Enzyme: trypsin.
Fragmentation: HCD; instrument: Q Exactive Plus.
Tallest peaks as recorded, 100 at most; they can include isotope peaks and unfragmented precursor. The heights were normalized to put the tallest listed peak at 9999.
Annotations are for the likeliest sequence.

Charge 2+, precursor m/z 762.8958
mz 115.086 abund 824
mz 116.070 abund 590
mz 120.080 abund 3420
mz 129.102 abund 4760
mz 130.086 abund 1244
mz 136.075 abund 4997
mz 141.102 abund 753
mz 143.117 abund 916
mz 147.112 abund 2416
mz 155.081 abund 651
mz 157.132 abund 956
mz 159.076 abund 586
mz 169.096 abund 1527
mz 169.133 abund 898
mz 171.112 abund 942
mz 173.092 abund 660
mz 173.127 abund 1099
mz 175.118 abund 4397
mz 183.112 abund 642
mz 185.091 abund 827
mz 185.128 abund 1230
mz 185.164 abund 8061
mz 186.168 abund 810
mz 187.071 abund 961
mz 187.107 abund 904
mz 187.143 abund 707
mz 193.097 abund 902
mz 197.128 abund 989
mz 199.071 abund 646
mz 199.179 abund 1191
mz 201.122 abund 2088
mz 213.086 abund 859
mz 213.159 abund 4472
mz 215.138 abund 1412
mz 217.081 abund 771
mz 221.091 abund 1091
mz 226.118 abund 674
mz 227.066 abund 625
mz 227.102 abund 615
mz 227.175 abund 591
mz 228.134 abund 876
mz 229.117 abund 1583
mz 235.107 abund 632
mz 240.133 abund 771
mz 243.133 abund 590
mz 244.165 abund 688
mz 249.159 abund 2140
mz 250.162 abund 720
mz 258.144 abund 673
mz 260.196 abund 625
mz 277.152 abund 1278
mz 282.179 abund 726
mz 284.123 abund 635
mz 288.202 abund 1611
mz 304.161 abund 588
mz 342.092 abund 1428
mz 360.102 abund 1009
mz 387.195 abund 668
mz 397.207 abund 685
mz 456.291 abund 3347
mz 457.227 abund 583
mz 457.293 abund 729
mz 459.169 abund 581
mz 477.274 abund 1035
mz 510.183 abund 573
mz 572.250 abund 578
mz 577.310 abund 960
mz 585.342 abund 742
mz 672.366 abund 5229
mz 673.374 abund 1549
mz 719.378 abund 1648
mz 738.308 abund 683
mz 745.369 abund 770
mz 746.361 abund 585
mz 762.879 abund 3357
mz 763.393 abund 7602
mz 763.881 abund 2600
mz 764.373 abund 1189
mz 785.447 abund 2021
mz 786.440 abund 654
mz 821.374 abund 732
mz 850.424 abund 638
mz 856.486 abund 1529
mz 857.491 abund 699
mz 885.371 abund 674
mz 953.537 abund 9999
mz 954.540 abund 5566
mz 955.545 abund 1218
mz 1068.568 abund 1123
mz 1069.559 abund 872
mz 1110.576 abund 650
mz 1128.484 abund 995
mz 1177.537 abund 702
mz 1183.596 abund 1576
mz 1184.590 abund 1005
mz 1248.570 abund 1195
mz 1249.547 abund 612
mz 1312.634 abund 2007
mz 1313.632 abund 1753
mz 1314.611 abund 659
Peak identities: y1 +R at 175.12, y4 +PLA at 456.29, y6 +SE at 672.37, y7 +I at 785.45, y8 +A at 856.49, y9 +P at 953.54, y9^2+ at 477.27, y10 +D at 1068.57, y11 +D at 1183.60, y12 +E at 1312.63, b2 +LV at 213.16, b4 +ED at 457.23, b5 +D at 572.25, a2 at 185.16, int PAI at 282.18, int DPA at 284.12, int EDD-H2O at 342.09, int EDD at 360.10, int DPAI at 397.21, int VEDD at 459.17, a2 isotope at 186.17, y4 isotope at 457.29, y6 isotope at 673.37, y8 isotope at 857.49, y9 isotope at 954.54, y9 2nd isotope at 955.55, y11 isotope at 1184.59, y12 isotope at 1313.63
Call: LVEDDPAISEPLAR (confidence 99%)
PTMs: none
Formula: C66H109N17O24
Intensity explained: 42%
Bonds covered: 9 of 13
Cleavage: one end was not made by the enzyme